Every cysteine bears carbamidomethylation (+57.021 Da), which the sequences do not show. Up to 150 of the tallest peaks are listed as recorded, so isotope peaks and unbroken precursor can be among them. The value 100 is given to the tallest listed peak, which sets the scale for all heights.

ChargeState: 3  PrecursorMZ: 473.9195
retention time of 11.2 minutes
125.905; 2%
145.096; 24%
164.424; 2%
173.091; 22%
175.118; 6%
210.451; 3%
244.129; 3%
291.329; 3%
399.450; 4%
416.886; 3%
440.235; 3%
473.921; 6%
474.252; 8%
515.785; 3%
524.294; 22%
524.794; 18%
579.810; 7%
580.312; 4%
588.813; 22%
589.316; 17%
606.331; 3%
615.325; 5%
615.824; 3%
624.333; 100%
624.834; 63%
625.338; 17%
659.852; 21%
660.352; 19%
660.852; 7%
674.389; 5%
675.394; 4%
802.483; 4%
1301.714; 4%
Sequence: TAAEGSTKEELKR
Conf.: 99%
Modifications: none | Elemental formula: C58H102N18O23 | Monoisotopic mass: 1418.7365 Da | Intensity explained: 95% | Bond coverage: 7 of 12 | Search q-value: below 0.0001 | Protein match: Ribonuclease G (rng, A0A0D8FY37) | Residues: 269-281 | Organism: Ferrimicrobium acidiphilum | Observed mass: 1418.737 Da
Assignments:
175.118	y1
674.389	y5
802.483	y6
524.294	y9 2+
588.813	y10 2+
624.333	y11 2+
659.852	y12 2+
440.235	y12 3+
173.091	b2
244.129	b3
515.785	y9-NH3 2+
579.810	y10-H2O 2+
615.325	y11-H2O 2+
145.096	a2
473.921	parent 3+
474.252	parent 3+ isotope
524.794	y9 2+ isotope
580.312	y10-H2O 2+ isotope
589.316	y10 2+ isotope
615.824	y11-H2O 2+ isotope
624.834	y11 2+ isotope
625.338	y11 2+ 2nd isotope
660.352	y12 2+ isotope
660.852	y12 2+ 2nd isotope
675.394	y5 isotope

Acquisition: In terms of species, the sample is from Ferrimicrobium acidiphilum DSM 19497. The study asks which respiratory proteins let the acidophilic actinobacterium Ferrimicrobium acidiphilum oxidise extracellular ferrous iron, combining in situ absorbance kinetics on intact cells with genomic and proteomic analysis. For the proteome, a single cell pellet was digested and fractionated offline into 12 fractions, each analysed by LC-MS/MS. Conditions of this sample: strain: DSM 19497; material: cells. The digesting enzyme was trypsin. The fragmentation method was HCD, and the measurements were made on Orbitrap Fusion.